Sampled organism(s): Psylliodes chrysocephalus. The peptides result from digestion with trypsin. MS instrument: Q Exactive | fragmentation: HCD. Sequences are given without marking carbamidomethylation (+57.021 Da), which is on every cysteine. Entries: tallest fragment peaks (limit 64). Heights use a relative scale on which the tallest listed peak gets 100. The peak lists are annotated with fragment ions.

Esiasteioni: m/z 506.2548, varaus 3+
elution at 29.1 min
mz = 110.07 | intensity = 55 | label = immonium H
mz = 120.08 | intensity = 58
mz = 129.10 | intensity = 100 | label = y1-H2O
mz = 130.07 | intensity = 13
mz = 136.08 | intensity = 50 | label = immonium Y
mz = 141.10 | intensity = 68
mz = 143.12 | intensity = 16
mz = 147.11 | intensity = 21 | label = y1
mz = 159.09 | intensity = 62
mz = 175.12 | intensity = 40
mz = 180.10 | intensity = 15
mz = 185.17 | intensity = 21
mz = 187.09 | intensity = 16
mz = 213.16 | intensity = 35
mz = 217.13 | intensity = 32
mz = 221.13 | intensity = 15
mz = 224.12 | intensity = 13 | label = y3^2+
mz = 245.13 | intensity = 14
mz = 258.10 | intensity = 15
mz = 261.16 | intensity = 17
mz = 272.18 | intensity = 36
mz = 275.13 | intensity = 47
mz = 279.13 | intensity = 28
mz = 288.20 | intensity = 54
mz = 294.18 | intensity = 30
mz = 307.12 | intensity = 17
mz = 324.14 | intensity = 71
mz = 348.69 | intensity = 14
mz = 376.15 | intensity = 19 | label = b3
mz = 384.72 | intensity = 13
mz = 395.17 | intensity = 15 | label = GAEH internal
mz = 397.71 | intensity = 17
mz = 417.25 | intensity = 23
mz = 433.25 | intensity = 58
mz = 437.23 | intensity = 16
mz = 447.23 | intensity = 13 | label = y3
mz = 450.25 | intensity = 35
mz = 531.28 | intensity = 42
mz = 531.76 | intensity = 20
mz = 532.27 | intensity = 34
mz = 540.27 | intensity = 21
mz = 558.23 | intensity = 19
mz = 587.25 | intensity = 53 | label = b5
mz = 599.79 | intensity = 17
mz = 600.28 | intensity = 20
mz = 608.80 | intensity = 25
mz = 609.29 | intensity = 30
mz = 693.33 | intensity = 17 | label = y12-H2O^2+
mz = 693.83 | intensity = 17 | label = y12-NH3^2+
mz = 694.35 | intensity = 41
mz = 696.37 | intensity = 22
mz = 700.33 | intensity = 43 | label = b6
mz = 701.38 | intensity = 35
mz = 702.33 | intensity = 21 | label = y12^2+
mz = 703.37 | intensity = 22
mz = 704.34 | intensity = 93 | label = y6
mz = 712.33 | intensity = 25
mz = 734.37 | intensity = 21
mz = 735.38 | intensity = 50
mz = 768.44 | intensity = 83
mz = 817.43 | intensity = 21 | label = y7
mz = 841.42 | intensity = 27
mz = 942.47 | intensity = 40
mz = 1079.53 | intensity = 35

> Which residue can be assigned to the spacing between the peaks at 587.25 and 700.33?
The gap is 113.08, which matches leucine or isoleucine (L/I), residue mass 113.08.

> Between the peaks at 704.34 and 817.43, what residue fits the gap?
The two peaks differ by 113.09; this matches leucine or isoleucine (L/I), residue mass 113.08.

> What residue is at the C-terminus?
K, that is, lysine.

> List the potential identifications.
IM[+15.9949]DPNIIGAEHYK (prob. 85%)